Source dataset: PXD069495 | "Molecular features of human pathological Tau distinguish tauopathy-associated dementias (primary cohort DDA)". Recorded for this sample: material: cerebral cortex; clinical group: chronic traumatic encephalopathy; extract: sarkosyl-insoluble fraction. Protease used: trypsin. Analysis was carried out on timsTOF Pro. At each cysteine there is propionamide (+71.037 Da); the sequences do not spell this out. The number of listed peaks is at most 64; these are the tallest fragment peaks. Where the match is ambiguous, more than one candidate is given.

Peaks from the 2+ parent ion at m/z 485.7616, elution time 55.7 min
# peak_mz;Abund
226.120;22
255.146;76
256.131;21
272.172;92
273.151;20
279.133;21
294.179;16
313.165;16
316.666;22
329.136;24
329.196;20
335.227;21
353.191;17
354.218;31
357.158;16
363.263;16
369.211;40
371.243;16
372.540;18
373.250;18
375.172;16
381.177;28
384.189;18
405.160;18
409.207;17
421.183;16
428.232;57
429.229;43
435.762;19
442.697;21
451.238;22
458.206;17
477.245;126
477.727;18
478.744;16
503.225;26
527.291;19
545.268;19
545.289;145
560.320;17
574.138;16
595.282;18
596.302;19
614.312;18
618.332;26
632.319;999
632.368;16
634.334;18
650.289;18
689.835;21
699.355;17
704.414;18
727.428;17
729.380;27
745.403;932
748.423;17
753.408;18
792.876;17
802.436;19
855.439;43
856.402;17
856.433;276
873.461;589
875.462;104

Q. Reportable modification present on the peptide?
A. No, nothing to report.

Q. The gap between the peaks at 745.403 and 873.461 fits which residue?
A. Taking the difference yields 128.058, in agreement with glutamine (Q), residue mass 128.059.

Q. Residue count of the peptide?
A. The peptide is 8 residues long.

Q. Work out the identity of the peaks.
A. 226.120 (b2), 255.146 (y2-NH3), 272.172 (y2), 273.151 (y4 2+), 316.666 (y5 2+), 354.218 (y3-NH3), 357.158 (internal-ISC-H2O), 371.243 (y3), 375.172 (internal-ISC), 409.207 (b4-NH3), 428.232 (y7-H2O 2+), 458.206 (internal-SCVP), 477.245 (prec-NH3 2+), 545.289 (y4), 614.312 (y5-H2O), 632.319 (y5), 699.355 (b6), 745.403 (y6), 855.439 (y7-H2O), 856.433 (y7-NH3), 873.461 (y7)

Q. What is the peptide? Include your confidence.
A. PQISCVPR
Certainty: 0.99

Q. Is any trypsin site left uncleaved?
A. Zero.

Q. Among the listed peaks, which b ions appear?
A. b2 and b6.